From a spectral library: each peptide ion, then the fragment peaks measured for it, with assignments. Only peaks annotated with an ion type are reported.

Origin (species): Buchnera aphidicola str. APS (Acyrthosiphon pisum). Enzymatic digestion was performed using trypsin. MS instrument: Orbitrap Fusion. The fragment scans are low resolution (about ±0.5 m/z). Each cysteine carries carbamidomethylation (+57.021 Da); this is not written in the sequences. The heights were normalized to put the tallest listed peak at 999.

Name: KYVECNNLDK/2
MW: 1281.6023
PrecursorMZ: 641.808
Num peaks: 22
129.09 999 y1-H2O
136.14 181 Imm-Y
147.10 189 y1
244.22 70 y2-H2O
262.22 193 y2
275.19 113 b2-NH3
292.15 131 b2
373.28 103 b3-H2O
375.20 75 y3
391.30 58 b3
502.24 100 b4-H2O
520.39 69 b4
763.42 209 y6
874.48 81 y7-H2O
892.43 364 y7
893.51 57 y7 isotope
908.46 50 b7
974.50 59 y8-NH3
991.50 518 y8
992.62 162 y8 isotope
1154.44 333 y9
1155.58 97 y9 isotope
How sure: almost certain, 99%

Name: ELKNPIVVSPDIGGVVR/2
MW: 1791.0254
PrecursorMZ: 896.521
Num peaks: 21
175.10 280 y1
243.16 303 b2
406.96 239 y8^2
467.26 388 b4-H2O
468.29 434 b4-NH3
485.31 670 b4
486.48 236 b4 isotope
487.41 255 y5
600.38 565 y6
775.61 290 y15^2
776.62 340 b7-H2O
812.57 356 y8
887.95 505 parent-H2O^2
899.72 607 y9
900.52 234 y9 isotope
998.65 665 y10
999.57 295 y10 isotope
1097.83 542 y11
1098.76 321 y11 isotope
1307.84 999 y13
1308.88 923 y13 isotope
How sure: almost certain, 99%

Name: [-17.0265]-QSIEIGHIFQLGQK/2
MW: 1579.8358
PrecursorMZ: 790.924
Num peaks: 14
120.16 931 Imm-F
129.14 999 y1-H2O
147.04 446 y1
171.13 388 a2
199.12 569 b2
275.01 293 y2
294.16 297 b3-H2O
312.17 377 b3
332.20 343 y3
423.15 287 b4-H2O
445.31 520 y4
573.29 312 y5
861.43 608 b8
1027.59 345 y9
How sure: almost certain, 99%